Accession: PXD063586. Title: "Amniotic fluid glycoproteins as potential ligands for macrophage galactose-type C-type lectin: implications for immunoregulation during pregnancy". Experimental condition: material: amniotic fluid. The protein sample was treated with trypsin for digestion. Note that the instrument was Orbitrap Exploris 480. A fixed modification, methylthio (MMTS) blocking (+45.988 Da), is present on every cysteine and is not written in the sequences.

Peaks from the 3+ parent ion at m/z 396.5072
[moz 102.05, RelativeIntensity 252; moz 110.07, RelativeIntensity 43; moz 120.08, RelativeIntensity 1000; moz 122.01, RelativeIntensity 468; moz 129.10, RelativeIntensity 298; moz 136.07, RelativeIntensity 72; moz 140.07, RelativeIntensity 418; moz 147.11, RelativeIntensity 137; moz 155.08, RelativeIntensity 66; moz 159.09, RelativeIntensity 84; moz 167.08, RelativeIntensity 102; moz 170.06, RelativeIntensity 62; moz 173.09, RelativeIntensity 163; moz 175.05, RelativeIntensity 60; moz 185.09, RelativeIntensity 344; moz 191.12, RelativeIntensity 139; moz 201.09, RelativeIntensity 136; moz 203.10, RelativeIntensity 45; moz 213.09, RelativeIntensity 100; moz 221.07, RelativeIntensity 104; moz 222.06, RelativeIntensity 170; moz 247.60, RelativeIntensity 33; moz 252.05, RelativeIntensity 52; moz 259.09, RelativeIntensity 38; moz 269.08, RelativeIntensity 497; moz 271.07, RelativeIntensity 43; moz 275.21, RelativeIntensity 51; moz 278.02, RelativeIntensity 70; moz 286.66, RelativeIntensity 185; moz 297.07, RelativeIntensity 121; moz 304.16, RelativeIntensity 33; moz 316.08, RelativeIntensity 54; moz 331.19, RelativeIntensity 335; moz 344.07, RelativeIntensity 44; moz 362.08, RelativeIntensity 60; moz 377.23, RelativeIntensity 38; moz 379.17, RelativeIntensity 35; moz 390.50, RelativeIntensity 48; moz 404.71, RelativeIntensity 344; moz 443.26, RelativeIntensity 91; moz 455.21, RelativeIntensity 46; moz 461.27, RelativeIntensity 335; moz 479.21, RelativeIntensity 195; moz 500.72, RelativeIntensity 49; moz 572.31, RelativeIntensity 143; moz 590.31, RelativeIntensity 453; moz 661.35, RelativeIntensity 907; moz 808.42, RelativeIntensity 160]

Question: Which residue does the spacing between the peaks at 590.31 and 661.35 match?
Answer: That is a gap of 71.04, so it matches alanine (A) (residue mass 71.04).

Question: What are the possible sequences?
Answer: ETCFAEEGKK (99%)

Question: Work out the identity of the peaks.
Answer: 102.05 -> a1 | 120.08 -> imm(F) | 129.10 -> y1-H2O | 147.11 -> y1 | 173.09 -> int(AE-CO) | 201.09 -> int(AE) | 203.10 -> a2 | 213.09 -> b2-H2O | 269.08 -> int(CF-CO) | 275.21 -> y2 | 286.66 -> y5-H2O 2+ | 297.07 -> int(CF) | 331.19 -> y6 2+ | 362.08 -> b3-H2O | 390.50 -> parent-H2O 3+ | 404.71 -> y7 2+ | 443.26 -> y4-H2O | 461.27 -> y4 | 479.21 -> y8 2+ | 572.31 -> y5-H2O | 590.31 -> y5 | 661.35 -> y6 | 808.42 -> y7

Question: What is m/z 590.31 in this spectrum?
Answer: The ion y5 gives the peak at m/z 590.31; it corresponds to the last 5 residues (EEGKK), charge 1+.